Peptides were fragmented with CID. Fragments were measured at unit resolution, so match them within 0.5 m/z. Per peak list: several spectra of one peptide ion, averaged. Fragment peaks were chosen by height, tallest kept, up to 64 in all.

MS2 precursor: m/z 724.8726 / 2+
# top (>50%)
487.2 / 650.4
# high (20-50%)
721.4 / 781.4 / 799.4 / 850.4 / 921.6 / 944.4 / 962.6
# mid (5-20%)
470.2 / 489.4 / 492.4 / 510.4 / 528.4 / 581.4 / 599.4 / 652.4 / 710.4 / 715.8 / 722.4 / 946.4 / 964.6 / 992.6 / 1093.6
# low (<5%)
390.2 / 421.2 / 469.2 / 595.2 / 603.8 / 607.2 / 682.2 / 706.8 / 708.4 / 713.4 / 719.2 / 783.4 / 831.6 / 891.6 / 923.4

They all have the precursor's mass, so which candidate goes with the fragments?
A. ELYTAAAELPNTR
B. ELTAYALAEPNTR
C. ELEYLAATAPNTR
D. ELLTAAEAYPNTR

Candidate D, ELLTAAEAYPNTR.

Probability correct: 0.99
What each peak is:
m/z 390.2: y3
m/z 487.2: y4
m/z 650.4: y5
m/z 721.4: y6
m/z 850.4: y7
m/z 921.6: y8
m/z 992.6: y9
m/z 1093.6: y10
m/z 528.4: b5
m/z 599.4: b6
m/z 799.4: b8
m/z 962.6: b9
m/z 510.4: b5-H2O
m/z 581.4: b6-H2O
m/z 710.4: b7-H2O
m/z 781.4: b8-H2O
m/z 944.4: b9-H2O
m/z 715.8: precursor-H2O++
m/z 722.4: y6 iso1